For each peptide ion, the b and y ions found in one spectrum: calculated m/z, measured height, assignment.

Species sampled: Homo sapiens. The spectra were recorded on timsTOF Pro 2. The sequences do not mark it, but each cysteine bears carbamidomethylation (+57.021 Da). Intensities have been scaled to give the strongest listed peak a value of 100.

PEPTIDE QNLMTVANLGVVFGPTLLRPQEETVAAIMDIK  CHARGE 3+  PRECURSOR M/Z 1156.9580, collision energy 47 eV
487.2333 98 b4
588.2810 91 b5
687.3494 94 b6
758.3865 57 b7
985.5135 85 b9
1240.6719 64 b12
1356.2437 26 y25^2
1441.2964 100 y27^2

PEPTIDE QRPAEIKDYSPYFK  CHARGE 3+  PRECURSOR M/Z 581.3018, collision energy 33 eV
469.7563 64 b8^2
554.2973 100 y4
580.8030 10 y9^2
582.2994 94 b5
695.3835 83 b6
804.3926 72 y6
823.4785 84 b7
919.4196 66 y7

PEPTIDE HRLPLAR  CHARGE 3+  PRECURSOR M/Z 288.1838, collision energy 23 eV
246.1561 61 y2
252.6557 51 b4^2
294.1673 35 b2
359.2401 91 y3
363.2427 53 y6^2
407.2514 24 b3
456.2929 100 y4
504.3041 8 b4
569.3770 26 y5
617.3882 52 b5

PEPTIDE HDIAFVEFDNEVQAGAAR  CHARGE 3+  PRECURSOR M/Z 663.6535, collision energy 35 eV
246.1561 27 y2
253.0931 12 b2
317.1932 14 y3
336.6930 25 y7^2
342.1792 17 b6^2
366.1772 16 b3
374.2146 21 y4
406.7005 26 b7^2
437.2143 17 b4
445.2518 36 y5
458.2358 18 y9^2
515.7493 1 y10^2
573.3104 100 y6
584.2827 85 b5
589.2834 17 y11^2
594.7697 18 b10^2
659.2910 14 b11^2
672.3787 69 y7
683.3511 58 b6
708.8251 19 b12^2
772.8544 16 b13^2
801.4213 19 y8
808.3730 18 b14^2
812.3917 32 y15^2
812.3937 78 b7
915.4643 21 y9
959.4622 16 b8
1030.4912 21 y10
1074.4891 12 b9
1177.5596 12 y11
1188.5320 10 b10
1306.6022 9 y12
1317.5746 14 b11
1416.6431 10 b12

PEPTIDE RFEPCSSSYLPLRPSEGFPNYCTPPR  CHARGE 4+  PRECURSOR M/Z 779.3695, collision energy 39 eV
304.1768 24 b2
369.2245 11 y3
389.1711 51 b6^2
433.2194 33 b3
470.2722 28 y4
476.2031 41 b8^2
502.7346 100 y8^2
530.2722 16 b4
630.3028 32 y5
690.3028 17 b5
761.3432 45 y13^2
777.3348 23 b6
793.3661 40 y6
797.3958 28 b13^2
864.3669 19 b7
895.9358 35 y15^2
907.4091 27 y7
944.4622 63 y16^2
951.3989 22 b8
953.9595 27 b16^2
982.4702 54 b17^2
1001.0042 24 y17^2
1004.4619 41 y8
1056.0044 68 b18^2
1114.4623 16 b9
1126.0519 29 y19^2
1161.5522 30 b20^2
1169.5679 11 y20^2
1227.5463 32 b10
1341.6256 8 y23^2
1373.6230 34 b23^2
1406.1469 4 y24^2

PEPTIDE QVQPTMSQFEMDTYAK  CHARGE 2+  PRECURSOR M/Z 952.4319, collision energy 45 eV
228.1343 100 b2
356.1928 88 b3
597.2878 54 y5
728.3284 85 y6
857.3710 79 y7
900.4244 45 b8
1004.4393 46 y8
1132.4979 80 y9
1219.5299 56 y10
1350.5704 63 y11
1548.6709 90 y13
1676.7295 56 y14